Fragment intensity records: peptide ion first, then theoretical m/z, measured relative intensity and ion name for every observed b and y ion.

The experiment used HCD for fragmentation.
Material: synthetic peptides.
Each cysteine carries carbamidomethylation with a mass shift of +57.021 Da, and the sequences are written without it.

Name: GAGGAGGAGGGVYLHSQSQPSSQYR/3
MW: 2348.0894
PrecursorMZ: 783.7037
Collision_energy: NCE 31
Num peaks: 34
129.0659 8 b2
175.1190 12 y1
186.0873 32 b3
243.1088 24 b4
314.1459 10 b5
338.1823 6 y2
369.1825 7 y6 2+
371.1674 24 b6
466.2408 3 y3
553.2729 5 y4
556.2474 3 b9
584.2731 3 y10 2+
635.3022 3 b16 2+
652.8026 22 y11 2+
699.3315 3 b17 2+
709.3445 11 y12 2+
737.3577 77 y6
790.8762 22 y13 2+
840.4105 6 y14 2+
865.4163 15 y7
868.9212 16 y15 2+
897.4319 63 y16 2+
925.9426 8 y17 2+
952.4483 31 y8
961.4612 76 y18 2+
989.9719 100 y19 2+
1018.4827 7 y20 2+
1054.0012 20 y21 2+
1080.5068 16 y9
1082.5120 11 y22 2+
1167.5389 46 y10
1304.5978 35 y11
1417.6819 8 y12
1580.7452 7 y13

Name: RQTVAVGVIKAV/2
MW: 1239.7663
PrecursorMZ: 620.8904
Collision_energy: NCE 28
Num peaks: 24
118.0863 1 y1
189.1234 3 y2
285.1670 1 b2
317.2183 28 y3
328.1979 1 b6 2+
356.7086 6 b7 2+
386.2146 1 b3
406.2429 11 b8 2+
430.3024 7 y4
462.7849 4 b9 2+
485.2831 2 b4
526.8324 4 b10 2+
529.3708 1 y5
556.3202 3 b5
562.3510 100 b11 2+
586.3923 2 y6
655.3886 9 b6
685.4607 1 y7
712.4100 12 b7
756.4978 1 y8
811.4785 40 b8
924.5625 64 b9
1052.6575 3 b10
1084.6725 1 y11

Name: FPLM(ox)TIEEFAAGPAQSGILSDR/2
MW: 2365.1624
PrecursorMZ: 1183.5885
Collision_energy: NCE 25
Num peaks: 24
175.1190 17 y1
377.1779 20 y3
490.2620 15 y4
505.2479 12 b4
606.2956 8 b5
660.3675 8 y6
719.3796 16 b6
747.3995 19 y7
848.4222 19 b7
875.4581 9 y8
977.4648 20 b8
1043.5480 40 y10
1100.5695 100 y11
1110.0543 8 y21 2+
1124.5332 15 b9
1171.6066 58 y12
1195.5704 29 b10
1242.6437 37 y13
1266.6075 35 b11
1323.6289 20 b12
1389.7122 30 y14
1518.7546 19 y15
1647.7972 21 y16
1861.9291 6 y18

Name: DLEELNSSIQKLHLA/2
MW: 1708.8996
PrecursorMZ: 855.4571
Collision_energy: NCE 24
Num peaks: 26
203.1390 3 y2
229.1183 10 b2
340.1979 25 y3
358.1609 9 b3
453.2820 7 y4
487.2035 23 b4
581.3770 9 y5
600.2875 11 b5
612.3589 9 y11 2+
629.3197 3 b11 2+
676.8802 12 y12 2+
709.4355 8 y6
714.3304 4 b6
741.4016 16 y13 2+
754.3912 100 b13 2+
797.9436 13 y14 2+
801.3625 6 b7
810.9332 96 b14 2+
822.5196 5 y7
909.5516 9 y8
996.5837 13 y9
1110.6266 19 y10
1129.5371 3 b10
1223.7107 5 y11
1352.7533 3 y12
1370.7162 10 b12

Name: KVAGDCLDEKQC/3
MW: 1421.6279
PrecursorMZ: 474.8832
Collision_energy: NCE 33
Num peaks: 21
179.0485 37 y1
228.1707 9 b2
236.1317 2 b5 2+
299.2078 12 b3
307.1071 33 y2
316.1471 6 b6 2+
340.1394 4 y5 2+
356.2292 7 b4
396.6815 2 y6 2+
435.2020 38 y3
471.2562 45 b5
558.7713 1 b10 2+
564.2446 38 y4
622.8006 2 b11 2+
631.2868 100 b6
679.2715 81 y5
744.3709 6 b7
792.3557 8 y6
859.3978 5 b8
988.4404 2 b9
1116.5354 2 b10

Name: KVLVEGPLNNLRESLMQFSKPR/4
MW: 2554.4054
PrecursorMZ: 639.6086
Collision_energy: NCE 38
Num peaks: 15
175.1190 100 y1
228.1707 11 b2
272.1717 24 y2
341.2547 10 b3
487.2987 39 y4
626.3872 9 b6
634.3671 45 y5
746.4086 13 y12 2+
762.4257 26 y6
775.4385 10 b14 2+
860.4516 21 y14 2+
916.9936 11 y15 2+
965.5200 21 y16 2+
994.0308 23 y17 2+
1058.5520 42 y18 2+

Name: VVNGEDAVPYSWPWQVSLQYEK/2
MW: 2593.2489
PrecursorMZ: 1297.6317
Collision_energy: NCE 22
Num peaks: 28
276.1554 3 y2
313.1870 1 b3
370.2085 1 b4
439.2187 6 y3
499.2511 4 b5
567.2773 5 y4
614.2780 5 b6
680.3614 3 y5
685.3151 38 b7
784.3835 100 b8
866.4618 6 y7
881.4363 1 b9
905.9436 3 y14 2+
955.4778 1 y15 2+
994.5204 3 y8
1044.4996 6 b10
1131.5317 6 b11
1141.5419 1 y19 2+
1180.5997 1 y9
1198.5634 3 y20 2+
1277.6525 31 y10
1317.6110 10 b12
1463.7318 9 y11
1550.7638 6 y12
1713.8271 1 y13
1810.8799 65 y14
1827.8701 2 b16
1909.9484 2 y15

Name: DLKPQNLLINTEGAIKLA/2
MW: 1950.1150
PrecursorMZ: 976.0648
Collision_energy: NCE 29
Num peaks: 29
229.1183 18 b2
331.2340 98 y3
357.2133 23 b3
444.3181 23 y4
515.3552 11 y5
572.3766 22 y6
582.3246 19 b5
625.8588 9 b11 2+
696.3675 13 b6
701.4192 11 y7
718.8908 8 b13 2+
754.4094 22 b14 2+
797.9618 91 y15 2+
802.4669 24 y8
809.4516 32 b7
810.9514 11 b15 2+
862.0093 54 y16 2+
916.5098 63 y9
918.5513 60 y17 2+
922.5356 47 b8
931.5410 100 b17 2+
1029.5939 39 y10
1035.6198 43 b9
1142.6780 32 y11
1149.6626 9 b10
1250.7103 11 b11
1255.7620 11 y12
1507.8115 14 b14
1594.9163 17 y15

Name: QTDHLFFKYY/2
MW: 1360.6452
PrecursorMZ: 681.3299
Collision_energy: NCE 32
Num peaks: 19
182.0812 31 y1
230.1135 5 b2
345.1405 100 b3
345.1445 100 y2
371.6796 3 b6 2+
473.2395 26 y3
482.1994 28 b4
509.2613 7 b8 2+
509.2633 7 y7 2+
590.7929 13 b9 2+
595.2834 39 b5
617.3006 3 y9 2+
620.3079 9 y4
742.3519 45 b6
767.3763 10 y5
880.4603 5 y6
889.4203 64 b7
1017.5153 15 b8
1017.5193 15 y7

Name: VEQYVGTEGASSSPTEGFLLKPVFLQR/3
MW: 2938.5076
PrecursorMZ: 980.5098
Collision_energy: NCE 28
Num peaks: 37
175.1190 9 y1
229.1183 26 b2
303.1775 4 y2
357.1768 100 b3
416.2616 5 y3
444.2767 2 y7 2+
500.8188 1 y8 2+
520.2402 80 b4
563.3300 8 y4
619.3086 43 b5
630.8950 1 y10 2+
659.4057 4 y11 2+
676.3301 9 b6
723.9270 2 y12 2+
759.4512 75 y6
777.3777 6 b7
822.9772 27 y14 2+
866.4932 14 y15 2+
887.5461 21 y7
906.4203 9 b8
910.0093 16 y16 2+
953.5253 34 y17 2+
963.4418 3 b9
989.0438 15 y18 2+
1000.6302 12 y8
1017.5546 59 y19 2+
1034.4789 5 b10
1082.0758 22 y20 2+
1113.7142 8 y9
1121.5110 2 b11
1132.5997 15 y21 2+
1161.1105 89 y22 2+
1210.6447 24 y23 2+
1292.1763 7 y24 2+
1317.8042 8 y11
1644.9471 9 y14
1731.9792 2 y15

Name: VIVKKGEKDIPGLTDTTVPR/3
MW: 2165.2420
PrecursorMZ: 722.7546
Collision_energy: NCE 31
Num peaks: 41
175.1190 5 y1
186.1237 1 y3 2+
213.1598 47 b2
272.1717 27 y2
312.2282 7 b3
371.2401 4 y3
440.3231 2 b4
441.7922 5 b8 2+
472.2878 9 y4
499.3057 12 b9 2+
528.7878 100 y10 2+
555.8477 39 b10 2+
568.4181 5 b5
573.3355 36 y5
585.3299 5 y11 2+
604.3741 8 b11 2+
625.4396 1 b6
632.8848 8 b12 2+
688.3624 27 y6
689.4268 10 b13 2+
706.8908 2 y13 2+
739.9507 4 b14 2+
754.4822 4 b7
771.4121 2 y14 2+
789.4101 52 y7
797.4642 4 b15 2+
799.9229 7 y15 2+
847.9880 1 b16 2+
863.9703 18 y16 2+
882.5771 3 b8
902.4942 11 y8
928.0178 11 y17 2+
948.0460 2 b18 2+
959.5156 36 y9
977.5520 13 y18 2+
997.6041 10 b9
1056.5684 88 y10
1110.6881 27 b10
1169.6525 4 y11
1284.6794 4 y12
1377.8464 1 b13

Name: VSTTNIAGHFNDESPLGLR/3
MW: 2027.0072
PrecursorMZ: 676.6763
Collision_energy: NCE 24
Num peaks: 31
175.1190 3 y1
187.1077 38 b2
278.1843 6 y5 2+
288.2030 1 y2
321.7003 2 y6 2+
345.2245 3 y3
389.2031 1 b4
441.2274 1 b9 2+
458.3085 1 y4
503.2460 2 b5
555.3613 16 y5
571.7831 1 b11 2+
616.3301 3 b6
629.2966 1 b12 2+
642.3933 7 y6
642.8202 3 y11 2+
671.3309 22 y12 2+
687.3672 1 b7
693.8179 2 b13 2+
706.8495 33 y13 2+
737.3339 1 b14 2+
763.3915 12 y14 2+
771.4359 3 y7
820.4130 22 y15 2+
870.9368 20 y16 2+
886.4629 2 y8
921.4607 100 y17 2+
927.4550 10 b18 2+
964.9767 27 y18 2+
1000.5058 3 y9
1147.5742 3 y10

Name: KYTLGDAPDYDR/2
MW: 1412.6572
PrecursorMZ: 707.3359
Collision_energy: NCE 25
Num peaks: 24
175.1190 29 y1
290.1459 4 y2
292.1656 41 b2
375.1951 2 b7 2+
393.2133 17 b3
453.2092 49 y3
506.2973 27 b4
511.2329 3 y9 2+
561.7567 2 y10 2+
563.3188 7 b5
568.2361 3 y4
643.2884 10 y11 2+
665.2889 42 y5
678.3457 53 b6
736.3260 86 y6
749.3828 19 b7
851.3530 20 y7
908.3745 88 y8
961.4625 29 b9
1021.4585 44 y9
1122.5062 100 y10
1124.5259 2 b10
1239.5529 16 b11
1285.5696 52 y11

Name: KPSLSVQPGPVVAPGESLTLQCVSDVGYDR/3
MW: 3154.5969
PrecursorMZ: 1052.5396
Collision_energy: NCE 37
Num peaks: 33
157.0972 3 b3 2+
175.1190 53 y1
226.1550 17 b2
290.1459 11 y2
419.2451 4 b8 2+
426.2711 5 b4
447.7558 6 b9 2+
453.2092 8 y3
510.2307 56 y4
513.3031 9 b5
545.8164 6 b11 2+
595.3506 6 b12 2+
609.2991 100 y5
656.3035 4 y11 2+
724.3260 18 y6
740.4301 80 b7
811.3581 48 y7
815.9436 4 b17 2+
837.4828 5 b8
894.5043 37 b9
910.4265 26 y8
948.4438 6 y17 2+
1070.4572 65 y9
1090.6255 27 b11
1189.6940 24 b12
1198.5157 43 y10
1260.7311 54 b13
1311.5997 33 y11
1412.6475 34 y12
1525.7316 6 y13
1612.7635 11 y14
1798.8276 4 y16
1895.8804 18 y17